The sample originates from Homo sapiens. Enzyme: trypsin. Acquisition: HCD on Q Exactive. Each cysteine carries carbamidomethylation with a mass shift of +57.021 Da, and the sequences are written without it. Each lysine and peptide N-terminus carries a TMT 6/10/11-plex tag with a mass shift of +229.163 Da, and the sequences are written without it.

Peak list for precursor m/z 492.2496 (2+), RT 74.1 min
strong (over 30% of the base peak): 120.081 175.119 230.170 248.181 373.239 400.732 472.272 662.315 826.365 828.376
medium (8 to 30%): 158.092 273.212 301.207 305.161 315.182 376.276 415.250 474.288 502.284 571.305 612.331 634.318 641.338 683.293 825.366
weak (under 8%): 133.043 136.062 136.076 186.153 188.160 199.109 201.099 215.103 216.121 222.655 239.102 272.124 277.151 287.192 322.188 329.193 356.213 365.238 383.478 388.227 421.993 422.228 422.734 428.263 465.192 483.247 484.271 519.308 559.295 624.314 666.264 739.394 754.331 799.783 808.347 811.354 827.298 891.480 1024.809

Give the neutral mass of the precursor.
A neutral mass of 982.485 Da follows from (m/z − 1.00728) × 2.

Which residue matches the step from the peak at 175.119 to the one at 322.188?
The distance between the peaks is 147.069, which fits the residue mass of phenylalanine (F), 147.068.

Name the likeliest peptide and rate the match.
AGGSCFR - 98%

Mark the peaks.
- 175.119: y(1)
- 230.170: cleaved tag
- 120.081: imm(F)
- 662.315: b(5)
- 634.318: a(5)
- 502.284: b(4)
- 158.092: y(1)-NH3
- 301.207: b(1)
- 273.212: a(1)
- 415.250: b(3)
- 474.288: a(4)
- 683.293: y(6)
- 305.161: y(2)-NH3
- 484.271: b(4)-H2O
- 322.188: y(2)
- 666.264: y(6)-NH3
- 133.043: imm(C(cam))
- 483.247: p-H2O^2+
- 465.192: y(3)-NH3

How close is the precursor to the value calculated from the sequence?
-1.1 ppm, based on a calculated m/z of 492.2501.